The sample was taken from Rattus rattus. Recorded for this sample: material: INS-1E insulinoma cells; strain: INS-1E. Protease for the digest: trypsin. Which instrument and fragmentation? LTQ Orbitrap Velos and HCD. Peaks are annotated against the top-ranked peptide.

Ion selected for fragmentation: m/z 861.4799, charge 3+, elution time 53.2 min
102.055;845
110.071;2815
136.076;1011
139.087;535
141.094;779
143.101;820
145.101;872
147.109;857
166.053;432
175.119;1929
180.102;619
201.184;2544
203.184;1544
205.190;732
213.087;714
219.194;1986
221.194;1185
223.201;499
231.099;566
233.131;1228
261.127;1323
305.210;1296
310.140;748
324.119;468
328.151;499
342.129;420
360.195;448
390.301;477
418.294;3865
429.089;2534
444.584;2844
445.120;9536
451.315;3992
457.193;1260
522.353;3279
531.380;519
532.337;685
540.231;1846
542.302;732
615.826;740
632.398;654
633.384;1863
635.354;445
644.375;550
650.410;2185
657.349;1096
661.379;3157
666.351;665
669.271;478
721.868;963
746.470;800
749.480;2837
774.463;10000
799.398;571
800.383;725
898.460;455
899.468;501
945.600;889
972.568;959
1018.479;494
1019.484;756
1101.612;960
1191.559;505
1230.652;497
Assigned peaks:
* 451.315 = y1 +K[iTRAQ8plex]
* 522.353 = y2 +A
* 650.410 = y3 +Q
* 749.480 = y4 +V
* 418.294 = b1 +[iTRAQ8plex]-I
* 532.337 = b2 +N
* 661.379 = b3 +E
* 774.463 = b4 +L
* 972.568 = b6 +PT
* 1101.612 = b7 +E
* 1230.652 = b8 +E
* 632.398 = y3-H2O
* 945.600 = y6-CH4SO
* 390.301 = a1
* 633.384 = a3
* 746.470 = a4
* 310.140 = internal-PTE-H2O
* 328.151 = internal-PTE
* 360.195 = internal-M[Oxidation]IV
* 457.193 = internal-PTEE
* 102.055 = imm. E
* 305.210 = intact tag
ID: [iTRAQ8plex]-INELPTEETEIM[Oxidation]IVQAK[iTRAQ8plex]
Confidence in the match: 0.99
Theoretical neutral mass: 2581.4134 Da
Explained intensity: 45%